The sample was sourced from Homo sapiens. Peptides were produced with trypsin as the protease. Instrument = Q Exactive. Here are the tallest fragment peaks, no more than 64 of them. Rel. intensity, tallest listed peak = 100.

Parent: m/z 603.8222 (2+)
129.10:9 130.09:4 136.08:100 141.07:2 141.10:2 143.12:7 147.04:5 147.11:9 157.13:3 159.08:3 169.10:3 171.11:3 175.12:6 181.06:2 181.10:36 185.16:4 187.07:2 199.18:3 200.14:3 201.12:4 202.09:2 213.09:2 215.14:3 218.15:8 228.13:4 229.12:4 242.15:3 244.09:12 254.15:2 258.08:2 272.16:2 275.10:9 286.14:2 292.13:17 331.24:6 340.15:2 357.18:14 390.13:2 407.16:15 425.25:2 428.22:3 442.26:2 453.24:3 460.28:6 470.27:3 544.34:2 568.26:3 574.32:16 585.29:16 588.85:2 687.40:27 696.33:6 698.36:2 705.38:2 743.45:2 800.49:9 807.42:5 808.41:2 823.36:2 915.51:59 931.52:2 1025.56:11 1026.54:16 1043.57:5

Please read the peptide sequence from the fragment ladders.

Precursor m/z 603.8222, charge 2+, neutral mass 1205.630 Da.

y series, C-terminal end first, starting from the mass of water plus a proton (19.018):
y1 147.11: +128.09 = K
y2 218.15: +71.04 = A
y3 331.24: +113.09 = L/I
y4 460.28: +129.04 = E
y5 574.32: +114.04 = N
y6 687.40: +113.08 = L/I
y7 800.49: +113.09 = L/I
y8 915.51: +115.02 = D
y9 1043.57: +128.06 = Q
What remains between the final y ion and the whole peptide (MH+)? 163.07 = Y

The b-ion series, read from the N-terminus, with a start of 1.007 (one proton):
b2 292.13: +291.12 = a gap that could be Q + Y
b3 407.16: +115.03 = D

The peptide that matches is YQDILNEIAK, with a calculated mass of 1205.629 Da. Telling L from I takes more than these masses.

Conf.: 99%
Assignments: {"136.08": "immonium Y", "915.51": "y8", "687.40": "y6", "292.13": "b2", "1026.54": "y9-NH3", "574.32": "y5", "407.16": "b3", "357.18": "int QDI", "244.09": "int QD", "1025.56": "y9-H2O", "800.49": "y7", "275.10": "b2-NH3", "147.11": "y1", "129.10": "y1-H2O", "218.15": "y2", "331.24": "y3", "460.28": "y4", "1043.57": "y9", "228.13": "int LN", "201.12": "y2-NH3", "229.12": "int DI", "130.09": "y1-NH3", "428.22": "int NEIA", "200.14": "y2-H2O", "390.13": "b3-NH3", "442.26": "y4-H2O"}